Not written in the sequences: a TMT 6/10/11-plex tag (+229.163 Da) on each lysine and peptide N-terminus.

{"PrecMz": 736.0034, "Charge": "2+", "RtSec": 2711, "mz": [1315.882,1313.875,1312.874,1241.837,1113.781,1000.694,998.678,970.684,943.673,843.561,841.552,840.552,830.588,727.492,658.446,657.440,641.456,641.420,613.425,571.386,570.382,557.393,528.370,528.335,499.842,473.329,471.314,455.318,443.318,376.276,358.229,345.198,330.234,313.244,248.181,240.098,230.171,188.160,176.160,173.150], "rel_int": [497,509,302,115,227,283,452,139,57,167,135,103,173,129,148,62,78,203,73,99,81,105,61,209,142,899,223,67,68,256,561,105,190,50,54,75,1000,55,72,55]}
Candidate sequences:
1. QLGLKPK, very high, 99%
Elemental formula: C60[13C]12H126N13[15N]3O15; Matched intensity: 68%; Bond coverage: 6 of 6; Protein: acetyl-CoA C-acyltransferase (Mtpbeta, O77466); Order not shown by the fragments: none
Assignments:
m/z 230.171: tag ion
m/z 330.234: a1
m/z 358.229: b1
m/z 376.276: y1
m/z 443.318: a2
m/z 455.318: y2-18
m/z 471.314: b2
m/z 473.329: y2
m/z 499.842: b5^2
m/z 528.335: b3
m/z 528.370: internal-GLK
m/z 557.393: y6^2
m/z 613.425: a4
m/z 641.420: b4
m/z 641.456: internal-LGLK
m/z 727.492: precursor-17^2
m/z 830.588: y3
m/z 943.673: y4
m/z 970.684: a5
m/z 998.678: b5
m/z 1000.694: y5
m/z 1113.781: y6

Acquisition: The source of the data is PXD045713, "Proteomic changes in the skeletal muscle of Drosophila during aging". Sampled organism(s): Drosophila melanogaster. Sample details: run type: fraction series; strain: w1118; material: thorax (skeletal muscle), male; mixed conditions: age 1 week and 8 weeks; fraction: 15. Proteins were proteolysed with trypsin. The peptide ions were fragmented by HCD; the mass spectrometer was Orbitrap Fusion.